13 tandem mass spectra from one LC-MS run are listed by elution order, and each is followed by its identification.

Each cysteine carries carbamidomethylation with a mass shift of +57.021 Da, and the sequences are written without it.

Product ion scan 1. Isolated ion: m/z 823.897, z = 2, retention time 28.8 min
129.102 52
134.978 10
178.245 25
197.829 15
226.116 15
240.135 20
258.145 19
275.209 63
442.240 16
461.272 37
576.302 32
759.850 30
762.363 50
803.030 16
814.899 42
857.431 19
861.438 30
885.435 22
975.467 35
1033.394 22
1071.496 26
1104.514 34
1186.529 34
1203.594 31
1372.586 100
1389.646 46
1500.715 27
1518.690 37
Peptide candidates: {"KEGEVENVADDADKK": "99%"}
Modifications: none | Formula: C67H111N19O29 | Calculated monoisotopic mass: 1645.7795 Da | Share of listed intensity explained: 84% | Measured neutral mass: 1645.779 Da
Peaks accounted for: 1372.59: b(13) | 275.21: y(2) | 129.10: y(1)-18 | 762.36: y(7) | 1389.65: y(13) | 814.90: parent-18^2 | 1518.69: y(14) | 461.27: y(4) | 975.47: y(9) | 1186.53: b(11) | 1104.51: y(10) | 576.30: y(5) | 1203.59: y(11) | 861.44: y(8) | 759.85: y(14)^2 | 1071.50: b(10) | 885.44: b(8) | 240.14: b(2)-18 | 258.15: b(2) | 857.43: a(8)

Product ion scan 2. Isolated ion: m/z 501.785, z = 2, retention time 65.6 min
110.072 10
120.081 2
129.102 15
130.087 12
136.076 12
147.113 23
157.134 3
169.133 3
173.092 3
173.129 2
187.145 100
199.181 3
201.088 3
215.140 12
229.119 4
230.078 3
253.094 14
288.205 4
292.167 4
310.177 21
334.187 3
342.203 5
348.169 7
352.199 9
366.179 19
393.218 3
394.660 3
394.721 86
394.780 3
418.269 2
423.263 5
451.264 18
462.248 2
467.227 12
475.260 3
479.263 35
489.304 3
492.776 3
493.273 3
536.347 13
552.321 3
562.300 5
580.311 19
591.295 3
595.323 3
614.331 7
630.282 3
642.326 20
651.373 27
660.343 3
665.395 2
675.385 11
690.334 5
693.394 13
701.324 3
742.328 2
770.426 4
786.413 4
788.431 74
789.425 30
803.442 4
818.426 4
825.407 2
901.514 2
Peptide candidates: {"TIHDLLYK": "99%"}
Modifications: none | Formula: C47H75N11O13 | Calculated monoisotopic mass: 1001.5546 Da | Share of listed intensity explained: 80% | Measured neutral mass: 1001.555 Da
Peaks accounted for: 187.15: a(2) | 394.72: y(6)^2 | 788.43: y(6) | 479.26: IHDL internal | 651.37: y(5) | 147.11: y(1) | 310.18: y(2) | 580.31: b(5) | 366.18: IHD internal | 451.26: y(7)^2 | 129.10: y(1)-18 | 253.09: HD internal | 693.39: b(6) | 536.35: y(4) | 215.14: b(2) | 467.23: b(4) | 130.09: y(1)-17 | 136.08: Imm-Y | 675.39: b(6)-18 | 110.07: Imm-H | 352.20: b(3) | 342.20: DLL internal | 423.26: y(3) | 562.30: b(5)-18 | 770.43: y(6)-18 | 229.12: DL internal | 292.17: y(2)-18 | 334.19: b(3)-18 | 493.27: parent-17^2 | 492.78: parent-18^2 | 665.40: a(6) | 901.51: y(7)

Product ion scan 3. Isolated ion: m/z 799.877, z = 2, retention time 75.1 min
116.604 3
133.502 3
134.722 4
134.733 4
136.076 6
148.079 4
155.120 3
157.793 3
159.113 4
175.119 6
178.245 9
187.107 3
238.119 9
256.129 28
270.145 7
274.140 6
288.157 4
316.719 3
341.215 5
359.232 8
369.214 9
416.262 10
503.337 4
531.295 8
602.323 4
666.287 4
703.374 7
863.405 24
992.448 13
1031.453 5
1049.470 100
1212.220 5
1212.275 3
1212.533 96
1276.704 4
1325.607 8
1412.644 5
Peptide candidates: {"VSSIYGECTADQIR": "99%"}
Modifications: only the fixed ones | Formula: C66H107N19O25S | Calculated monoisotopic mass: 1597.7406 Da | Share of listed intensity explained: 80% | Measured neutral mass: 1597.739 Da
Peaks accounted for: 1049.47: y(9) | 1212.53: y(10) | 256.13: b(3)-18 | 863.41: y(7) | 992.45: y(8) | 416.26: y(3) | 369.21: b(4)-18 | 1325.61: y(11) | 270.15: SSI-18 internal | 703.37: y(6) | 175.12: y(1) | 274.14: b(3) | 136.08: Imm-Y | 1412.64: y(12) | 1031.45: y(9)-18 | 159.11: a(2) | 602.32: y(5) | 288.16: SSI internal | 187.11: b(2)

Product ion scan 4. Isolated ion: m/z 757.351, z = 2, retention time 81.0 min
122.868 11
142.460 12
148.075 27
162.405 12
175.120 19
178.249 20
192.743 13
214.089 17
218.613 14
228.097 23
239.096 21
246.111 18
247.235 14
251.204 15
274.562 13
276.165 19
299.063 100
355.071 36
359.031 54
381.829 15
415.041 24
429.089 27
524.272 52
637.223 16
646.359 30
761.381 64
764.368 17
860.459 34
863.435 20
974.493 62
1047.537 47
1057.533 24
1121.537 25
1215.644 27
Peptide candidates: {"SGTFM(ox)NVDQELTR": "99%"}
Modifications: oxidation on M5 | Formula: C62H100N18O24S | Calculated monoisotopic mass: 1512.6879 Da | Share of listed intensity explained: 35% | Measured neutral mass: 1512.687 Da
Peaks accounted for: 761.38: y(6) | 974.49: y(8) | 860.46: y(7) | 646.36: y(5) | 1121.54: y(9) | 1057.53: y(9)-64 | 228.10: b(3)-18 | 276.17: y(2) | 175.12: y(1) | 246.11: b(3) | 637.22: b(6)-17

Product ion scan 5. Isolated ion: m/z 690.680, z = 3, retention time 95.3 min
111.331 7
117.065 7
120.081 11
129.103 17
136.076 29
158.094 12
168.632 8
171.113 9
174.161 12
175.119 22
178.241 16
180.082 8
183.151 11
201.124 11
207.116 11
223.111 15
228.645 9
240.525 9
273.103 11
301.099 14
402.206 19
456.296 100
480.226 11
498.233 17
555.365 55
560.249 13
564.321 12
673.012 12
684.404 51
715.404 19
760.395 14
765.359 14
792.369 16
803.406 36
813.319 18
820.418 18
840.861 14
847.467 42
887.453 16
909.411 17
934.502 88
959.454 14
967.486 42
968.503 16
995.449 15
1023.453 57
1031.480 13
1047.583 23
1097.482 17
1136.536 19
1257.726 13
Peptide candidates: {"SGSSEGNHGPIISYEVPLAR": "90%"}
Modifications: none | Formula: C89H140N26O31 | Calculated monoisotopic mass: 2069.0178 Da | Share of listed intensity explained: 50% | Measured neutral mass: 2069.018 Da
Peaks accounted for: 456.30: y(4) | 934.50: y(8) | 1023.45: b(11) | 555.37: y(5) | 684.40: y(6) | 847.47: y(7) | 136.08: Imm-Y | 1047.58: y(9) | 175.12: y(1) | 1136.54: b(12) | 813.32: b(9) | 1257.73: y(11) | 158.09: y(1)-17 | 201.12: IS internal | 117.07: a(2)

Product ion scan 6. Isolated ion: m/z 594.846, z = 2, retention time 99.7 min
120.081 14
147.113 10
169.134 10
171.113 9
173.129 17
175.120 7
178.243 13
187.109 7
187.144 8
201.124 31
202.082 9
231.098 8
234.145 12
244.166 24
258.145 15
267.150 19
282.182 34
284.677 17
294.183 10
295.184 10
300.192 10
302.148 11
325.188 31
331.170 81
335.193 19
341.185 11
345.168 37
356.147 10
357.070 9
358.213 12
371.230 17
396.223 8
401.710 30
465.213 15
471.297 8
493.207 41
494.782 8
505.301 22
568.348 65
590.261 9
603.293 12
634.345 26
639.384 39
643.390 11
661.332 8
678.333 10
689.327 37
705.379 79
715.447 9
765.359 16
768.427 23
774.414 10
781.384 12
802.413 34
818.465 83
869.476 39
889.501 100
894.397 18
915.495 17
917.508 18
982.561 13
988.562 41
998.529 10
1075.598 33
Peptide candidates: {"LSVALAEGLTSK": "99%"}
Modifications: none | Formula: C52H93N13O18 | Calculated monoisotopic mass: 1187.6762 Da | Share of listed intensity explained: 38% | Measured neutral mass: 1187.677 Da
Peaks accounted for: 889.50: y(9) | 818.47: y(8) | 705.38: y(7) | 988.56: y(10) | 282.18: b(3)-18 | 1075.60: y(11) | 201.12: b(2) | 634.35: y(6) | 505.30: y(5) | 335.19: y(3) | 371.23: b(4) | 173.13: a(2) | 258.15: SVA internal | 234.15: y(2) | 300.19: b(3) | 147.11: y(1)

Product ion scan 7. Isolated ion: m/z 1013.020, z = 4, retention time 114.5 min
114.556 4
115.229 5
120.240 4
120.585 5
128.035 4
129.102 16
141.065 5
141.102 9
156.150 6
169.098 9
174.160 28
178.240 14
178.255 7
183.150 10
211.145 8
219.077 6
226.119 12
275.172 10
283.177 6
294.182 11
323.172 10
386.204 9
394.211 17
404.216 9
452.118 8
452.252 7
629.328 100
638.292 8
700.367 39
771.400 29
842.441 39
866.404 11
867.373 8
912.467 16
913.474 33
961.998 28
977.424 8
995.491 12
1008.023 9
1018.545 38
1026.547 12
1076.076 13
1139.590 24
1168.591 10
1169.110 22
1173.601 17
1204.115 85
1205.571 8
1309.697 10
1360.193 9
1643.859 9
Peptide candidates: {"APPQPYQAYQQRPQGIVIGGQEPLTSAM(ox)LAAAAPQEQK": "90%"}
Modifications: oxidation on M28 | Formula: C178H282N50O56S | Calculated monoisotopic mass: 4048.0476 Da | Share of listed intensity explained: 68% | Measured neutral mass: 4048.051 Da
Peaks accounted for: 629.33: y(5) | 1204.12: b(22)^2 | 842.44: y(8) | 700.37: y(6) | 1018.55: b(18)^2 | 913.47: y(9) | 771.40: y(7) | 962.00: b(17)^2 | 1139.59: b(21)^2 | 394.21: b(4) | 1173.60: y(11) | 129.10: y(1)-18 | 912.47: b(16)^2 | 226.12: PQ internal | 183.15: PL-28 internal | 275.17: y(2) | 323.17: PPQ internal | 141.10: a(2) | 386.20: y(7)^2 | 169.10: b(2) | 404.22: y(3) | 211.15: PL internal

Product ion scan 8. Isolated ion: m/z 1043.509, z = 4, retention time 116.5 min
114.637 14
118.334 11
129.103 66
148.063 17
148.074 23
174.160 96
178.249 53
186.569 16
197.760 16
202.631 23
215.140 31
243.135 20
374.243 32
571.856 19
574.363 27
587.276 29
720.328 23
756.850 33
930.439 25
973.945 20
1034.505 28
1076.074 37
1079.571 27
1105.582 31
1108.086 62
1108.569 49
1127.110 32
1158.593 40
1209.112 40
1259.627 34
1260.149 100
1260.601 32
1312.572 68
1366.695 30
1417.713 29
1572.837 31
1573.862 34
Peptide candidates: {"IEPGYSSIDSSTTTDVTTTGFYM(ox)KPLEKDDSTITVNIK": "90%"}
Modifications: oxidation on M23 | Formula: C181H288N42O68S | Calculated monoisotopic mass: 4170.0090 Da | Share of listed intensity explained: 39% | Measured neutral mass: 4170.007 Da
Peaks accounted for: 129.10: y(1)-18 | 1108.09: y(19)^2 | 1158.59: y(20)^2 | 1209.11: y(21)^2 | 1076.07: y(19)-64^2 | 1259.63: y(22)^2 | 374.24: y(3) | 1105.58: y(10) | 215.14: a(2) | 1572.84: y(14) | 1366.70: y(24)^2 | 574.36: y(5) | 1079.57: y(18)^2 | 243.14: b(2)

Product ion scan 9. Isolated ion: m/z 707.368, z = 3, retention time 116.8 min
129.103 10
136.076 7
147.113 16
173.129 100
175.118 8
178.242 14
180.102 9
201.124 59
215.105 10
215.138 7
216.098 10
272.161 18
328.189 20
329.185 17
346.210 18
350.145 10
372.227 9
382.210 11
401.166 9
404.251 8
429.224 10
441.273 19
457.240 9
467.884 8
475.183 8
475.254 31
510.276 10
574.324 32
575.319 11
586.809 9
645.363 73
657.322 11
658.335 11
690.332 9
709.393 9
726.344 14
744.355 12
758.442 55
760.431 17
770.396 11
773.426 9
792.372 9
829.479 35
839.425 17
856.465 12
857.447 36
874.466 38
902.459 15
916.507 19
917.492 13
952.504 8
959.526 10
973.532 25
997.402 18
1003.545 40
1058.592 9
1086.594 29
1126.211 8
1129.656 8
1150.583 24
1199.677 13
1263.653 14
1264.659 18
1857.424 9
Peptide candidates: {"TVAGAGASEILM(ox)SSAIAVEAQK": "99%"}
Modifications: oxidation on M12 | Formula: C89H154N24O33S | Calculated monoisotopic mass: 2119.0831 Da | Share of listed intensity explained: 59% | Measured neutral mass: 2119.082 Da
Peaks accounted for: 173.13: a(2) | 645.36: y(6) | 201.12: b(2) | 758.44: y(7) | 1003.55: y(10) | 857.45: b(10) | 829.48: y(8) | 574.32: y(5) | 475.25: y(4) | 1150.58: y(11) | 916.51: y(9) | 346.21: y(3) | 272.16: b(3) | 1264.66: y(12) 13C | 839.43: b(10)-18 | 329.19: b(4) | 147.11: y(1) | 1263.65: y(12) | 726.34: b(9)-18 | 744.36: b(9) | 382.21: b(5)-18 | 129.10: y(1)-18 | 216.10: GAS internal | 457.24: b(6) | 952.50: b(11)-18

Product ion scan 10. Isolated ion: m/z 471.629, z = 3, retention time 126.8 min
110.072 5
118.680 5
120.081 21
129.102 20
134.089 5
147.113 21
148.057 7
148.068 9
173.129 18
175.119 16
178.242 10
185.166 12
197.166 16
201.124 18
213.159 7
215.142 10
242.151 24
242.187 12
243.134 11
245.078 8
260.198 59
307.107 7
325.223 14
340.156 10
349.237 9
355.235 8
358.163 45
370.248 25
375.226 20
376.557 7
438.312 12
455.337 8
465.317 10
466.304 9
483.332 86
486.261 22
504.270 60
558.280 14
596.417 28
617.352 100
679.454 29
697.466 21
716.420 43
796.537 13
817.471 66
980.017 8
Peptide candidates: {"KLQIITVIEDLK": "99%"}
Modifications: none | Formula: C65H117N15O19 | Calculated monoisotopic mass: 1411.8650 Da | Share of listed intensity explained: 83% | Measured neutral mass: 1411.865 Da
Peaks accounted for: 617.35: y(5) | 483.33: b(4) | 817.47: y(7) | 504.27: y(4) | 260.20: y(2) | 358.16: IED internal | 716.42: y(6) | 679.45: b(6)-18 | 596.42: b(5) | 370.25: b(3) | 242.15: LQ internal | 486.26: y(4)-18 | 147.11: y(1) | 697.47: b(6) | 129.10: y(1)-18 | 375.23: y(3) | 173.13: TV-28 internal | 201.12: TV internal | 796.54: b(7) | 185.17: VI-28 internal | 242.19: b(2) | 243.13: IE internal | 215.14: IT internal | 465.32: b(4)-18 | 349.24: b(6)^2 | 466.30: b(4)-17 | 355.24: LQI internal | 245.08: ED internal | 455.34: a(4) | 213.16: VI internal

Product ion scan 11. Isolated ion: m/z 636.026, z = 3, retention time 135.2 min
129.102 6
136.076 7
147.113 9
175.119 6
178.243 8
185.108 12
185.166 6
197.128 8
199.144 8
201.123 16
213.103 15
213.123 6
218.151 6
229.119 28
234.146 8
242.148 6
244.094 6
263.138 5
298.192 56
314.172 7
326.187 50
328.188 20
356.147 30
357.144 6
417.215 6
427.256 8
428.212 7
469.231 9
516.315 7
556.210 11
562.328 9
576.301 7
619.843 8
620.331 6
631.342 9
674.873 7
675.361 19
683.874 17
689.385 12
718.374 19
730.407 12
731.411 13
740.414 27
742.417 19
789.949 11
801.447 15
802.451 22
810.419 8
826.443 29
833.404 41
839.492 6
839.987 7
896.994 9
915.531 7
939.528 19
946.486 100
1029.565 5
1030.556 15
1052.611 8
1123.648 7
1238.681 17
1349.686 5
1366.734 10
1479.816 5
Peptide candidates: {"IDVVIQDALIHLQETAK": "99%"}
Modifications: none | Formula: C85H144N22O27 | Calculated monoisotopic mass: 1905.0571 Da | Share of listed intensity explained: 37% | Measured neutral mass: 1905.056 Da
Peaks accounted for: 826.44: y(7) | 229.12: b(2) | 740.41: y(13)^2 | 328.19: b(3) | 939.53: y(8) | 675.36: y(12)-17^2 | 1238.68: y(11) | 683.87: y(12)^2 | 201.12: a(2) | 731.41: y(13)-18^2 | 689.39: y(6) | 789.95: y(14)^2 | 1366.73: y(12) | 896.99: y(16)^2 | 147.11: y(1) | 562.33: y(10)^2 | 619.84: y(11)^2 | 1052.61: y(9) | 427.26: b(4) | 428.21: IQDA internal | 1123.65: y(10) | 314.17: DVV internal | 674.87: y(12)-18^2 | 576.30: y(5) | 129.10: y(1)-18 | 218.15: y(2) | 1479.82: y(13)

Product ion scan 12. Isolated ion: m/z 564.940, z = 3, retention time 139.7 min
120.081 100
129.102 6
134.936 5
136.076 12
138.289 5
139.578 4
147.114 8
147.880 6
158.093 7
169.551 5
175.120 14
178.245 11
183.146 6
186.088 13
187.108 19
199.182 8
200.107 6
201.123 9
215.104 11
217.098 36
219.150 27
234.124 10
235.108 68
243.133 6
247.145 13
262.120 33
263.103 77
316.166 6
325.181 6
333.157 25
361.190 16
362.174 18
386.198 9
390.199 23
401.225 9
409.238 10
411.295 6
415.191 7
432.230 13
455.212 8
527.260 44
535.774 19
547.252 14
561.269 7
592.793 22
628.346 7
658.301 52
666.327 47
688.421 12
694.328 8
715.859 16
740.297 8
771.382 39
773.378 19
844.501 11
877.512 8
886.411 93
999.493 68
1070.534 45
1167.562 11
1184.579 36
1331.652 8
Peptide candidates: {"FDVFNALDLMHNEK": "99%"}
Modifications: none | Formula: C76H113N19O23S | Calculated monoisotopic mass: 1691.7977 Da | Share of listed intensity explained: 79% | Measured neutral mass: 1691.798 Da
Peaks accounted for: 120.08: Imm-F | 886.41: y(7) | 263.10: b(2) | 999.49: y(8) | 235.11: a(2) | 658.30: y(5) | 666.33: y(11)^2 | 1070.53: y(9) | 527.26: y(4) | 771.38: y(6) | 1184.58: y(10) | 262.12: FN internal | 219.15: VF-28 internal | 333.16: FNA internal | 390.20: y(3) | 592.79: y(10)^2 | 187.11: DV-28 internal | 535.77: y(9)^2 | 773.38: y(13)^2 | 362.17: b(3) | 361.19: VFN internal | 715.86: y(12)^2 | 186.09: NA internal | 247.15: VF internal | 1167.56: y(10)-17 | 215.10: DV internal | 234.12: FN-28 internal | 386.20: y(6)^2 | 1331.65: y(11) | 147.11: y(1) | 694.33: b(6) | 158.09: NA-28 internal | 129.10: y(1)-18

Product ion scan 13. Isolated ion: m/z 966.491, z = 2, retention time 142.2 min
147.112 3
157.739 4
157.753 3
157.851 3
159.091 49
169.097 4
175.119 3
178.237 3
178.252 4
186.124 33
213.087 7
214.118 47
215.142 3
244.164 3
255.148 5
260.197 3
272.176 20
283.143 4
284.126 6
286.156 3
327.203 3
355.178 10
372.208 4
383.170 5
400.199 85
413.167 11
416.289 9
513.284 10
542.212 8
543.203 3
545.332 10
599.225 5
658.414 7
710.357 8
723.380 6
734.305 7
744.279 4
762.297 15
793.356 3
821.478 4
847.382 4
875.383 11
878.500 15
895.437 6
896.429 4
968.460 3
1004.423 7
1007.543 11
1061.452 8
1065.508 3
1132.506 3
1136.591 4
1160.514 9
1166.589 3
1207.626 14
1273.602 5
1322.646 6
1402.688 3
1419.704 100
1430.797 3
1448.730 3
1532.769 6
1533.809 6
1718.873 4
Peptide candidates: {"NVWIPDAEEGYIEGVIK": "99%"}
Modifications: none | Formula: C89H134N20O28 | Calculated monoisotopic mass: 1930.9676 Da | Share of listed intensity explained: 70% | Measured neutral mass: 1930.967 Da
Peaks accounted for: 1419.70: y(13) | 400.20: b(3) | 159.09: Imm-W | 214.12: b(2) | 186.12: a(2) | 878.50: y(8) | 1207.63: y(11) | 1007.54: y(9) | 413.17: PDAE internal | 545.33: y(5) | 513.28: b(4) | 416.29: y(4) | 710.36: y(13)^2 | 542.21: PDAEE internal | 213.09: PD internal | 658.41: y(6) | 284.13: PDA internal | 1322.65: y(12) | 383.17: b(3)-17 | 1136.59: y(10) | 821.48: y(7) | 372.21: a(3) | 1718.87: y(15) | 260.20: y(2) | 147.11: y(1) | 1402.69: y(13)-17 | 286.16: VW internal

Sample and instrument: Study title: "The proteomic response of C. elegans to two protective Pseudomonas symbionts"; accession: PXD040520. The material is from Caenorhabditis elegans. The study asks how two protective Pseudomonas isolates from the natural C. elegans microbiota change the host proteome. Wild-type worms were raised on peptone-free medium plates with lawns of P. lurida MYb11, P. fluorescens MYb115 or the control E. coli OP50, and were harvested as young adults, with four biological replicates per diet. Sample details: material: whole body; genotype: wild type; treatment: Escherichia coli OP50 (control); time: 12 h post L4 (young adult); medium: peptone-free medium plates. Protein digestion was performed with trypsin. Acquisition: HCD on Orbitrap Fusion Lumos.